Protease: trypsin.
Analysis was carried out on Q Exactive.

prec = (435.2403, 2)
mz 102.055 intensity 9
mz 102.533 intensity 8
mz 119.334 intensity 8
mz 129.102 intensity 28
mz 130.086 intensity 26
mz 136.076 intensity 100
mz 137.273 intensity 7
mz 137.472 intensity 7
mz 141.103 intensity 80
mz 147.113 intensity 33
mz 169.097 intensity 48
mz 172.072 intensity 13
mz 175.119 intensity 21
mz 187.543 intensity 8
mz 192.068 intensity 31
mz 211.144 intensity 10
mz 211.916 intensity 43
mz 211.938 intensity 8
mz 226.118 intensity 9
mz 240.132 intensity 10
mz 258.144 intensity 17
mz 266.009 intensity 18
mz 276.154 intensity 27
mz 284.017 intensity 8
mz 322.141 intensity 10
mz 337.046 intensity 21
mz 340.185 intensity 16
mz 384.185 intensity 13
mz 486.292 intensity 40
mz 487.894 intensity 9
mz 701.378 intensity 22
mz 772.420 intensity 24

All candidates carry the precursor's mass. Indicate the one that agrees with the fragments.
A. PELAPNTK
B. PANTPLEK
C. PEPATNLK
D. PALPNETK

B fits best.

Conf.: 0.99
Ions assigned:
m/z 147.11: y1
m/z 276.15: y2
m/z 486.29: y4
m/z 701.38: y6
m/z 772.42: y7
m/z 169.10: b2
m/z 384.19: b4
m/z 129.10: y1-H2O
m/z 130.09: y1-NH3
m/z 258.14: y2-H2O
m/z 141.10: a2
m/z 211.14: internal-PL
m/z 340.19: internal-PLE
m/z 102.06: imm(E)